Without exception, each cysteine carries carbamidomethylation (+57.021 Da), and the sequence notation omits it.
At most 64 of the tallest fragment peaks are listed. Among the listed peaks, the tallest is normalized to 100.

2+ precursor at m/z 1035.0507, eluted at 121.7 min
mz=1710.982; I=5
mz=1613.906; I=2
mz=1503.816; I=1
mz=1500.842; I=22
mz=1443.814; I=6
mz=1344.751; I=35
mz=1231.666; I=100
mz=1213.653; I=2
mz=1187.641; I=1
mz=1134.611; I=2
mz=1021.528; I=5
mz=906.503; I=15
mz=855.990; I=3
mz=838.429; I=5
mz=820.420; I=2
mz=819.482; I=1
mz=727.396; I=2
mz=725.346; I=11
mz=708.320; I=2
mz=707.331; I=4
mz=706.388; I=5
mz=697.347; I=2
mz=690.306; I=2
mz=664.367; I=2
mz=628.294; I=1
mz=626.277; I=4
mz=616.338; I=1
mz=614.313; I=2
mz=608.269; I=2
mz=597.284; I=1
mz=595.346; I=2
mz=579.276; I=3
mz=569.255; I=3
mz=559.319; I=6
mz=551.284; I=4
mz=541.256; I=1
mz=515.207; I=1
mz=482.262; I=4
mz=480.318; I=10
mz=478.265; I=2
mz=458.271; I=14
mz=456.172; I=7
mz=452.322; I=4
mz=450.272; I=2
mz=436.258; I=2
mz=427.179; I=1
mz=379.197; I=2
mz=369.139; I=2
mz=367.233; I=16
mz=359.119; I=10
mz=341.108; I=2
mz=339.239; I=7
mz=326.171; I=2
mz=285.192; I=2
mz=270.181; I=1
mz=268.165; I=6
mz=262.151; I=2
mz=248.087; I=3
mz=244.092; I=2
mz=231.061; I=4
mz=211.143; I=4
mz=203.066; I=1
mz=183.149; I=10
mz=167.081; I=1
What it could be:
- DDQPIGVIPIDSIFTPVSR 99%
PTMs: none | Elemental formula: C93H149N23O30 | Monoisotopic mass: 2068.0841 Da | Precursor error: +1.3 ppm | Backbone bonds with an ion: 14 of 18 | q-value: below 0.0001 | Protein's organism: Bacillus atrophaeus
Annotation:
mz=1710.982; I=5; ion=y16
mz=1613.906; I=2; ion=?
mz=1503.816; I=1; ion=?
mz=1500.842; I=22; ion=y14
mz=1443.814; I=6; ion=y13
mz=1344.751; I=35; ion=y12
mz=1231.666; I=100; ion=y11
mz=1213.653; I=2; ion=y11-H2O
mz=1187.641; I=1; ion=?
mz=1134.611; I=2; ion=y10
mz=1021.528; I=5; ion=y9
mz=906.503; I=15; ion=y8
mz=855.990; I=3; ion=y16++
mz=838.429; I=5; ion=b8
mz=820.420; I=2; ion=b8-H2O
mz=819.482; I=1; ion=?
mz=727.396; I=2; ion=?
mz=725.346; I=11; ion=b7
mz=708.320; I=2; ion=b7-NH3
mz=707.331; I=4; ion=b7-H2O
mz=706.388; I=5; ion=y6
mz=697.347; I=2; ion=a7
mz=690.306; I=2; ion=?
mz=664.367; I=2; ion=y12-NH3++
mz=628.294; I=1; ion=?
mz=626.277; I=4; ion=b6
mz=616.338; I=1; ion=y11++
mz=614.313; I=2; ion=?
mz=608.269; I=2; ion=b6-H2O
mz=597.284; I=1; ion=?
mz=595.346; I=2; ion=?
mz=579.276; I=3; ion=?
mz=569.255; I=3; ion=b5
mz=559.319; I=6; ion=y5
mz=551.284; I=4; ion=?
mz=541.256; I=1; ion=?
mz=515.207; I=1; ion=?
mz=482.262; I=4; ion=?
mz=480.318; I=10; ion=PIGVI internal
mz=478.265; I=2; ion=?
mz=458.271; I=14; ion=y4
mz=456.172; I=7; ion=b4
mz=452.322; I=4; ion=?
mz=450.272; I=2; ion=?
mz=436.258; I=2; ion=?
mz=427.179; I=1; ion=?
mz=379.197; I=2; ion=?
mz=369.139; I=2; ion=?
mz=367.233; I=16; ion=PIGV internal
mz=359.119; I=10; ion=b3
mz=341.108; I=2; ion=b3-H2O
mz=339.239; I=7; ion=?
mz=326.171; I=2; ion=PID internal
mz=285.192; I=2; ion=?
mz=270.181; I=1; ion=IGV internal
mz=268.165; I=6; ion=PIG internal
mz=262.151; I=2; ion=y2
mz=248.087; I=3; ion=?
mz=244.092; I=2; ion=DQ internal
mz=231.061; I=4; ion=b2
mz=211.143; I=4; ion=PI internal
mz=203.066; I=1; ion=a2
mz=183.149; I=10; ion=PI-CO internal
mz=167.081; I=1; ion=?

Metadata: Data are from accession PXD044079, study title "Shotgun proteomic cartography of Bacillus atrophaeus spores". The biological source of the sample is Bacillus atrophaeus ATCC 9372. Enzyme: trypsin. These spectra were measured on Q Exactive HF.